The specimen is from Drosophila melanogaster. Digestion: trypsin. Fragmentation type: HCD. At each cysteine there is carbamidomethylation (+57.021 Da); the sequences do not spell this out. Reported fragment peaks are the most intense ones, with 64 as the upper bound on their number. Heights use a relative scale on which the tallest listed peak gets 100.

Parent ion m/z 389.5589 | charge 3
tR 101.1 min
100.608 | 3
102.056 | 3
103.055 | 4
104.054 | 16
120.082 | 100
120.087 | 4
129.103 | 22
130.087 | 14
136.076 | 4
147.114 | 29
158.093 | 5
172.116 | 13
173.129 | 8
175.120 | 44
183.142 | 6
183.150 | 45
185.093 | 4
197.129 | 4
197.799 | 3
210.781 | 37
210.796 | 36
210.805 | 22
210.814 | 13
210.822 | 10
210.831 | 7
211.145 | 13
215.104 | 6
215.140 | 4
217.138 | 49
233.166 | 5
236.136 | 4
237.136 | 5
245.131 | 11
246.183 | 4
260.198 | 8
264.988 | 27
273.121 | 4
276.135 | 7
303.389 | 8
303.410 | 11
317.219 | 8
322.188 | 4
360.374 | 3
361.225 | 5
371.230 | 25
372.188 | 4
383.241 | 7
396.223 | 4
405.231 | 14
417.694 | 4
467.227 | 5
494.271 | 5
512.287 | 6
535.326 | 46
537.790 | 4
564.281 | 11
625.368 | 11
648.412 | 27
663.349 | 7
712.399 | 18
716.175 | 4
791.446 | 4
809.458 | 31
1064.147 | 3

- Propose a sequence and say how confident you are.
  FPLPSLEHVK
Confidence: 99%

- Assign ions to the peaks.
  [(102.056, "imm. E"), (120.082, "imm. F"), (129.103, "y1-H2O"), (130.087, "y1-NH3"), (147.114, "y1"), (217.138, "a2"), (245.131, "b2"), (246.183, "y2"), (383.241, "y3"), (396.223, "y7-H2O^2+"), (405.231, "y7^2+"), (467.227, "internal SLEH"), (494.271, "y4-H2O"), (512.287, "y4"), (564.281, "internal PSLEH"), (625.368, "y5"), (663.349, "internal PSLEHV"), (712.399, "y6"), (791.446, "y7-H2O"), (809.458, "y7")]

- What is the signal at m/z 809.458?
  m/z 809.458 corresponds to y7, i.e. the last 7 residues (PSLEHVK), charge 1+.

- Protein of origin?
  ATP synthase subunit C lysine N-methyltransferase (mat1, Q9VDC8), residues 178 to 187.

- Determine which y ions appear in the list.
  y1, y2, y3, y4, y5, y6 and y7.